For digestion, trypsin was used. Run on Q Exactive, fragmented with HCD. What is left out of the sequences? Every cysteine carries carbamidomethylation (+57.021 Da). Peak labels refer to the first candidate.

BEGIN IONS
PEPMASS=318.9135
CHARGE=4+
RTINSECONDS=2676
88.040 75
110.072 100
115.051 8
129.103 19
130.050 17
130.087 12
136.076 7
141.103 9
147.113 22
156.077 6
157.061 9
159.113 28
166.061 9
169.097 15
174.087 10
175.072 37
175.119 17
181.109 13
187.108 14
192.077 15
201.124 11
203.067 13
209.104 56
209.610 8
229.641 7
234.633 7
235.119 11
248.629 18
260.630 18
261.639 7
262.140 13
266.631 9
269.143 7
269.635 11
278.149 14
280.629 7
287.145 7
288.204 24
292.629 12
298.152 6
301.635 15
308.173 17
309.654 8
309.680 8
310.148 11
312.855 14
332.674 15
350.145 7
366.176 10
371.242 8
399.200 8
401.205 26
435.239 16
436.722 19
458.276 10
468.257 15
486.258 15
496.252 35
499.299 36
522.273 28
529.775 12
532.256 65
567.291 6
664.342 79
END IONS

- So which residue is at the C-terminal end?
  Lysine, symbol K.

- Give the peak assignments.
  y1 +K (147.11), y2 +D (262.14), y3 +H (399.20), y4 +P (496.25), y4²⁺ (248.63), y5 +A (567.29), y6 +P (664.34), y6²⁺ (332.67), y8²⁺ +AH (436.72), y9²⁺ +V (486.26), y10²⁺ +S (529.78), b4 (401.21), y1-H2O (129.10), y1-NH3 (130.09), a2 (187.11), internal-VAH (308.17), internal-PHD (350.15), imm. D (88.04), imm. H (110.07)

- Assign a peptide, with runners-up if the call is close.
  VDSVAHPAPHDK, confident

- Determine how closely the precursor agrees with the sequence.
  Theory gives m/z 318.9137; the error is then -0.7 ppm.

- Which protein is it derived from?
  Nucleolar protein 12 (NOP12, Q08208), residues 266 to 277.